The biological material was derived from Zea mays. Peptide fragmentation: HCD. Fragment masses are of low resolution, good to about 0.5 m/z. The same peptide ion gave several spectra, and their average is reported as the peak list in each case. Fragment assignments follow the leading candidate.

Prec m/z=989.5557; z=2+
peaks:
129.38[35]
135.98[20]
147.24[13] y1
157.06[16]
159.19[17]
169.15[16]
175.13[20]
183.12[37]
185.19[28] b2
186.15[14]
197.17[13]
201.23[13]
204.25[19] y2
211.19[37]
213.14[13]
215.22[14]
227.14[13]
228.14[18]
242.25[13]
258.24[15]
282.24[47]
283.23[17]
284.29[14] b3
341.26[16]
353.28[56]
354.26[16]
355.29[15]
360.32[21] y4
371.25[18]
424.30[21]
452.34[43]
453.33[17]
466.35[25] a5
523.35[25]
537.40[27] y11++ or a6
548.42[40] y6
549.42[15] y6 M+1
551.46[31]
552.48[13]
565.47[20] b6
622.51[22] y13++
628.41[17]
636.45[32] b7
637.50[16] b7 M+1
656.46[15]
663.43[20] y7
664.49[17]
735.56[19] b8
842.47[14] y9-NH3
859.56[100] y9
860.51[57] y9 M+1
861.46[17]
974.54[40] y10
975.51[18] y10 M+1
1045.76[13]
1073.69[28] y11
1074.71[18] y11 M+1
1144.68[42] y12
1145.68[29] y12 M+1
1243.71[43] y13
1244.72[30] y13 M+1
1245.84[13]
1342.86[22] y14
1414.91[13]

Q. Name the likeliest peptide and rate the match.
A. LAVPLAAVVAVDPVDGMGVGK, secure, 99%

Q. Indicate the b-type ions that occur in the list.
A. b2, b3, b6, b7 and b8.